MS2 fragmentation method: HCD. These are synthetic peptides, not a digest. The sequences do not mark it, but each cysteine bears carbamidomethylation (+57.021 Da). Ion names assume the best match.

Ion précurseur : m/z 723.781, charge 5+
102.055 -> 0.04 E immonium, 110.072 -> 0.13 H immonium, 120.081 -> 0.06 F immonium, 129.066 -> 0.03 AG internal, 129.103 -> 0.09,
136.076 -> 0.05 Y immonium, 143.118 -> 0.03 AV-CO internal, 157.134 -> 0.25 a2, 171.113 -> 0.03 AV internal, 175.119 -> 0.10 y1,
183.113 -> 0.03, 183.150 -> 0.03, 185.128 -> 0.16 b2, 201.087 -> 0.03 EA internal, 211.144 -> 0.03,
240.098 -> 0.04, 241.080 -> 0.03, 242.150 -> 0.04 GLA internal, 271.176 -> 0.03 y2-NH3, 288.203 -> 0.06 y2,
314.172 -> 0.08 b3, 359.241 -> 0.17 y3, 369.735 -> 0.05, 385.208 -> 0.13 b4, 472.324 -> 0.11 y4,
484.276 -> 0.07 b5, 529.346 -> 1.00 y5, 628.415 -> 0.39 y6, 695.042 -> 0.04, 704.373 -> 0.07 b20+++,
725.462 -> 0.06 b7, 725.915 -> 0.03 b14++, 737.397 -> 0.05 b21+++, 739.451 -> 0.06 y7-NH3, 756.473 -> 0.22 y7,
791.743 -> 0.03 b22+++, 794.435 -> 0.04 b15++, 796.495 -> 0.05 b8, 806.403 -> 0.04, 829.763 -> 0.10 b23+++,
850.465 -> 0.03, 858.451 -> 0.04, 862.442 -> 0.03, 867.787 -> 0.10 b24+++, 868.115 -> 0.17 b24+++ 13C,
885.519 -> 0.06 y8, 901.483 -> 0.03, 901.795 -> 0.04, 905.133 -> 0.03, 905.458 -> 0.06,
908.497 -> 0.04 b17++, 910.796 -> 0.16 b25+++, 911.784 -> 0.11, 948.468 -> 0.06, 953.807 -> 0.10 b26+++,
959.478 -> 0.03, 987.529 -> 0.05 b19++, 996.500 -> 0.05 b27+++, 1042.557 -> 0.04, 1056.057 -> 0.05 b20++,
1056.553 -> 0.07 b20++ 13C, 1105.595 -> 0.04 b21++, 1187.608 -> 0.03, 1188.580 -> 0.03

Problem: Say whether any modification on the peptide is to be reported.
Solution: Negative.

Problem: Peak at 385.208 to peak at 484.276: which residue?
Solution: Measured gap 99.068 versus residue mass 99.068: a match to valine (V).

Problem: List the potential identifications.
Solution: ALEAVKLAIEAGFHHIDSAHVYNNEEQVGLAIR - 99%

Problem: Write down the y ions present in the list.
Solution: y1, y2, y3, y4, y5, y6, y7 and y8.

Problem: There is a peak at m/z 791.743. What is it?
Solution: The ion b22+++ accounts for m/z 791.743: the first 22 residues (ALEAVKLAIEAGFHHIDSAHVY), charge 3+.

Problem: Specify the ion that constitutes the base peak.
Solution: m/z 529.346 corresponds to y5, i.e. the last 5 residues (GLAIR), charge 1+.